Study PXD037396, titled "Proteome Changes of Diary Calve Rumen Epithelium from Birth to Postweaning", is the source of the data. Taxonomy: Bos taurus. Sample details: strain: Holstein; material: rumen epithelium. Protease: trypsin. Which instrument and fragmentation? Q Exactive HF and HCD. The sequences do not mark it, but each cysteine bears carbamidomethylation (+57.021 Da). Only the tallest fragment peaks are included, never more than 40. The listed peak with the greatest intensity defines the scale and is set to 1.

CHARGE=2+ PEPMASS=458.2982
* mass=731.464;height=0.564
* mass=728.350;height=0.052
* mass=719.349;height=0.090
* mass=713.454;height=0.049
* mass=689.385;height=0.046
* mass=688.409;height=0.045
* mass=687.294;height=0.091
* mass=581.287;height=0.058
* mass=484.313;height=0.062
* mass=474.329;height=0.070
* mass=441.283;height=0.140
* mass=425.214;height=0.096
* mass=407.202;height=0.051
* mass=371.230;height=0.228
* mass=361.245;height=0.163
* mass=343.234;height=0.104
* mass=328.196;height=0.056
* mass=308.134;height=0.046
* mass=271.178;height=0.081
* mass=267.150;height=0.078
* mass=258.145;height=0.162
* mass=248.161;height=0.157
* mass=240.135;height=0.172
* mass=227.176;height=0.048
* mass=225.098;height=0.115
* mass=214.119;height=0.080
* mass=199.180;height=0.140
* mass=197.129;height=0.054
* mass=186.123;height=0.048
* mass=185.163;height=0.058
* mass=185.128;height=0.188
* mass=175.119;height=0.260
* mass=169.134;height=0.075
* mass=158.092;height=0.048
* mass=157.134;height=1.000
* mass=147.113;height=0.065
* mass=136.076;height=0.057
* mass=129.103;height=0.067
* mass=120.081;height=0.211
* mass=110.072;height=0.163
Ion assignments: 147.11 is y1; 248.16 is y2; 361.25 is y3; 474.33 is y4; 731.46 is y7; 185.13 is b2; 129.10 is y1-H2O; 343.23 is y3-H2O; 713.45 is y7-H2O; 157.13 is a2; 199.18 is internal LI-CO; 227.18 is internal LI; 240.14 is internal IGS-H2O; 258.15 is internal IGS; 371.23 is internal IGSL
Match: AIGSLIITK (99%)
Error: +1.9 ppm | Intensity explained: 60% | Cleavages seen: 5 of 8 | Protein match: Protein-glutamine gamma-glutamyltransferase K (TGM1, F1MBB7) | Protein positions: 553-561 | Residues the ladder does not order: A1-I2, G3-L5